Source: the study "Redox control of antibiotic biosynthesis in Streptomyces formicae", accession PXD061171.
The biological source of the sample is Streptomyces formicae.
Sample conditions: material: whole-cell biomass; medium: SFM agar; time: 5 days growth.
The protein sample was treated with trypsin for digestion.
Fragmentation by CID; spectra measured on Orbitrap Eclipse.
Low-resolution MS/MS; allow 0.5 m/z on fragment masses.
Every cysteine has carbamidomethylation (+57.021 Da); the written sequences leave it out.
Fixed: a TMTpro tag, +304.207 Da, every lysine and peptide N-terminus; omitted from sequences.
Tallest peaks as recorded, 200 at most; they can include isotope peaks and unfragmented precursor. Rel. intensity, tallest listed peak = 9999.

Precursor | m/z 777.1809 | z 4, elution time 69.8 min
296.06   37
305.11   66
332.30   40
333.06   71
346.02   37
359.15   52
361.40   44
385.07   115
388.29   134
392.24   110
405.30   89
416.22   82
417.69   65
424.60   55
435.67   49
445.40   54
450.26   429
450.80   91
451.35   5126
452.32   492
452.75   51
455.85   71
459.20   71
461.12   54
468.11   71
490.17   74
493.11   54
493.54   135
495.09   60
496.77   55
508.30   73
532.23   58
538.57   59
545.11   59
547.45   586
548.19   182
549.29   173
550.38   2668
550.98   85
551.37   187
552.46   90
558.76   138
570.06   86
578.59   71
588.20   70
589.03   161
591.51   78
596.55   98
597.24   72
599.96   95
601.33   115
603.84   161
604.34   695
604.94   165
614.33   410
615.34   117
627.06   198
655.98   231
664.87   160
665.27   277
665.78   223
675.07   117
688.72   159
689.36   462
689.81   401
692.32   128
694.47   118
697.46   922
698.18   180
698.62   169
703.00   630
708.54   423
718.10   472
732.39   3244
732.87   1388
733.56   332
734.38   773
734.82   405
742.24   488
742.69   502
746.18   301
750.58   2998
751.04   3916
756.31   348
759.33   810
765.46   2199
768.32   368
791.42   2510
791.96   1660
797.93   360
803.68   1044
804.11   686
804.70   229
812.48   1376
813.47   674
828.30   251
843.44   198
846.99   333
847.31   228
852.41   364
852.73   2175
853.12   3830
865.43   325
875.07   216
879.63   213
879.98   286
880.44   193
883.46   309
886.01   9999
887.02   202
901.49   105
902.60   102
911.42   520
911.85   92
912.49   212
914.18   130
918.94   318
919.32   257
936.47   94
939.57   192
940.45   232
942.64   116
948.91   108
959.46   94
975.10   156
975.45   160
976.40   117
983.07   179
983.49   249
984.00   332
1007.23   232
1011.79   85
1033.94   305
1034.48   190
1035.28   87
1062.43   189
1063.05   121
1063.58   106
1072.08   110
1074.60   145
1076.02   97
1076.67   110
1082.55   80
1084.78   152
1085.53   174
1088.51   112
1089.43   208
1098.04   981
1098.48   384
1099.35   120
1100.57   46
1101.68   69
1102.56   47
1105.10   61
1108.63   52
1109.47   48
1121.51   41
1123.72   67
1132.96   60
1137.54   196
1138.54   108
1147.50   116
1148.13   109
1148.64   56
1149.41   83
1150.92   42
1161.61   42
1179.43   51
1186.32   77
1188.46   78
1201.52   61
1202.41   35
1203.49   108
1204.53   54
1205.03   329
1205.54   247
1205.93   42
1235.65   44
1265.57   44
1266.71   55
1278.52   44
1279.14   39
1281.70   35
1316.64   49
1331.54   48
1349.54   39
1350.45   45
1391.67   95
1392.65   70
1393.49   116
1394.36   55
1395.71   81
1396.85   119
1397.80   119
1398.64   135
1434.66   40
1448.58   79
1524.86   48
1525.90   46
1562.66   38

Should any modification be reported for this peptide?
No modifications to list.

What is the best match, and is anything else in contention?
STPAKNPYNPSAETGAVDFVK - 99%

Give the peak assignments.
451.35: y1
550.38: y2
697.46: y3
812.48: y4
911.42: y5
1007.23: y16++
547.45: b5++
604.34: b6++
734.38: b8++
791.42: b9++
883.46: b11++
918.94: b12++
983.49: b13++
1098.04: b16++
1205.03: b18++
452.32: y1 iso1
813.47: y4 iso1